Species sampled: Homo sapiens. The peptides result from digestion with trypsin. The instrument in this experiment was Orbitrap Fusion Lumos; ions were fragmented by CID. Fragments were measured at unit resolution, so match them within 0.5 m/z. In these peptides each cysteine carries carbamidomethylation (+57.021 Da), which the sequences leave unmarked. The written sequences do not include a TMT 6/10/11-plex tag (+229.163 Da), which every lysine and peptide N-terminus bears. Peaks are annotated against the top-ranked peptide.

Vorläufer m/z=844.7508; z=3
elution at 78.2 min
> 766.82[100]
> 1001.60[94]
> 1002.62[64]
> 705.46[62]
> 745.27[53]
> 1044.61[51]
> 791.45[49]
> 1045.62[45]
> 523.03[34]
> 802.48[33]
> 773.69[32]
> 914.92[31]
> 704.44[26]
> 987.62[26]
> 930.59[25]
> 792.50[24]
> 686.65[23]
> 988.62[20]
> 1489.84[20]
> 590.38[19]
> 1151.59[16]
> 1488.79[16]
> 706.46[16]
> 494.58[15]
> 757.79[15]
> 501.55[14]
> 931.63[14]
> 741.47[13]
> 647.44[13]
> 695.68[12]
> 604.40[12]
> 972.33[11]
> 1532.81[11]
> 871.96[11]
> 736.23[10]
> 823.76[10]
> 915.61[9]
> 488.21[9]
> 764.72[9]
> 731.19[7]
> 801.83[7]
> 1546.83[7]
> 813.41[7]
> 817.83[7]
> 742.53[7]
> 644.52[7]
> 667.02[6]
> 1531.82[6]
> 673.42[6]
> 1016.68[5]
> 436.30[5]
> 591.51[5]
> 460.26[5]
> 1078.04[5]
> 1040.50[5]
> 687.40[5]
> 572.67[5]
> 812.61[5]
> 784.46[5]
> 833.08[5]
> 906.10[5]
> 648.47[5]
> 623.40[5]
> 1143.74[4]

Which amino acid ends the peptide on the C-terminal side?
Arginine, R.

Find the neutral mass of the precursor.
2531.231 Da, found by subtracting 1.00728 from the m/z and multiplying the difference by 3.

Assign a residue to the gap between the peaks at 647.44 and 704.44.
Peak-to-peak difference 57.00; matches glycine (G), residue mass 57.02.

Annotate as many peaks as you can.
y17++ at 766.82 | b8 at 1001.60 | b8 isotope at 1002.62 | b5 at 705.46 | b13++ at 745.27 | y12 at 1044.61 | y9 at 791.45 | y12++ at 523.03 | b6 at 802.48 | b14++ at 773.69 | b17++ or y20++ at 914.92 | y8 at 704.44 | y11 at 987.62 | b7 at 930.59 | y9 isotope at 792.50 | b12-H2O++ at 686.65 | y11 isotope at 988.62 | y6 at 590.38 | b13 at 1488.79 | b5 isotope at 706.46 | y11++ at 494.58 | b8++ at 501.55 | b7 isotope at 931.63 | y7 at 647.44 | b12++ at 695.68 | b4 at 604.40 | b19++ at 972.33 | b13-H2O++ at 736.23 | b14-H2O++ at 764.72 | y18++ at 801.83 | y15++ at 644.52 | y17 at 1531.82 | y4 at 436.30 | y6 isotope at 591.51 | y13++ at 572.67 | b6-H2O at 784.46 | y7 isotope at 648.47 | b10++ at 623.40 | y13 at 1143.74

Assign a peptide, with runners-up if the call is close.
TGSETPQAPM(ox)SGVGPVSGGPGGFGR
Est. probability: 0.99

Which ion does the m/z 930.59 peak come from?
That's b7 at m/z 930.59, in other words the first 7 residues (TGSETPQ), charge 1+.

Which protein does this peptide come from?
Paraspeckle component 1 (PSPC1, Q8WXF1), residues 483 to 507.

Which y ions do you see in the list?
y4, y6, y7, y8, y9, y11, y12, y13, y15, y17 and y18.

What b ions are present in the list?
b4, b5, b6, b7, b8, b10, b12, b13, b14 and b19.